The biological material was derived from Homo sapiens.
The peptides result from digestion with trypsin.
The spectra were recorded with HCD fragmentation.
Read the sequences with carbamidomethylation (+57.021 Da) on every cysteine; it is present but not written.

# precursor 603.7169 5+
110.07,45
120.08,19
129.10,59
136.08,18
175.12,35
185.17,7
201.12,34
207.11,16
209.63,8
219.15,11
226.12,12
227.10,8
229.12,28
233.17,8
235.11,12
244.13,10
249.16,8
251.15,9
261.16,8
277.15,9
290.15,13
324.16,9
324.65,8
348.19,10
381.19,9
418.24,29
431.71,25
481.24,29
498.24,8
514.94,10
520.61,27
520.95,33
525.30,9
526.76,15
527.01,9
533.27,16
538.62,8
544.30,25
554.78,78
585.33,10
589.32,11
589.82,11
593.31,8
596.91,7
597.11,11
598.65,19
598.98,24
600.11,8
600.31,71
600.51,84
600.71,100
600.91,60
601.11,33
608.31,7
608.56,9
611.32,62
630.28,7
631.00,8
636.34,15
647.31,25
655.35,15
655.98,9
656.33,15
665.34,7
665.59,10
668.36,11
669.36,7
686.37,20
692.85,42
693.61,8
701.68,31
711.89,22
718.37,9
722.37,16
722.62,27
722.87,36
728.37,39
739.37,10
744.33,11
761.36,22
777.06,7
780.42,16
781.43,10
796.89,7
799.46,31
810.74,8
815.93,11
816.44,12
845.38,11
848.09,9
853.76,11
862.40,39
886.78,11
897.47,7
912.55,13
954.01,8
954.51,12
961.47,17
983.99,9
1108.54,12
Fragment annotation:
* 175.12 = y1 +R
* 290.15 = y2 +D
* 418.24 = y3 +K
* 209.63 = y3++
* 533.27 = y4 +D
* 647.31 = y5 +N
* 324.16 = y5++
* 761.36 = y6 +N
* 381.19 = y6++
* 862.40 = y7 +T
* 431.71 = y7++
* 961.47 = y8 +V
* 481.24 = y8++
* 1108.54 = y9 +F
* 554.78 = y9++
* 611.32 = y10++ +L
* 692.85 = y11++ +Y
* 728.37 = y12++ +A
* 796.89 = y13++ +H
* 655.98 = y16+++ +EMI
* 701.68 = y17+++ +H
* 739.37 = y18+++ +L
* 777.06 = y19+++ +L
* 810.74 = y20+++ +T
* 853.76 = y21+++ +E
* 886.78 = y22+++ +V
* 244.13 = b2 +KD
* 585.33 = b5 +LVE
* 686.37 = b6 +T
* 799.46 = b7 +L
* 912.55 = b8 +L
* 525.30 = b9++ +H
* 589.82 = b10++ +E
* 655.35 = b11++ +M
* 711.89 = b12++ +I
* 780.42 = b13++ +H
* 520.61 = b13+++
* 815.93 = b14++ +A
* 544.30 = b14+++
* 897.47 = b15++ +Y
* 598.65 = b15+++
* 954.01 = b16++ +L
* 636.34 = b16+++
* 630.28 = y5-NH3
* 744.33 = y6-NH3
* 845.38 = y7-NH3
* 226.12 = b2-H2O
* 227.10 = b2-NH3
* 668.36 = b6-H2O
* 600.11 = prec-H2O^5
* 600.31 = prec-NH3^5
* 201.12 = internal-VT
* 207.11 = internal-AY-CO
* 229.12 = internal-DL
* 233.17 = internal-LF-CO
* 235.11 = internal-AY
* 249.16 = internal-YL-CO
* 251.15 = internal-LH
* 261.16 = internal-LF
* 277.15 = internal-YL
* 348.19 = internal-AYL
* 110.07 = imm(H)
* 120.08 = imm(F)
* 136.08 = imm(Y)
* 520.95 = b13+++ 13C
* 598.98 = b15+++ 13C
* 600.51 = prec-NH3^5 13C
* 600.71 = prec-NH3^5 13C2
* 600.91 = prec-NH3^5 13C3
* 816.44 = b14++ 13C
* 954.51 = b16++ 13C
Possible identities:
* KDLVETLLHEMIHAYLFVTNNDKDR, probability 99%
Molecular formula: C134H212N36O41S | Error: +5.0 ppm | Intensity explained: 80% | Species: Homo sapiens | Measured neutral mass: 3013.548 Da | Order not fixed by the main ion series: K1-D2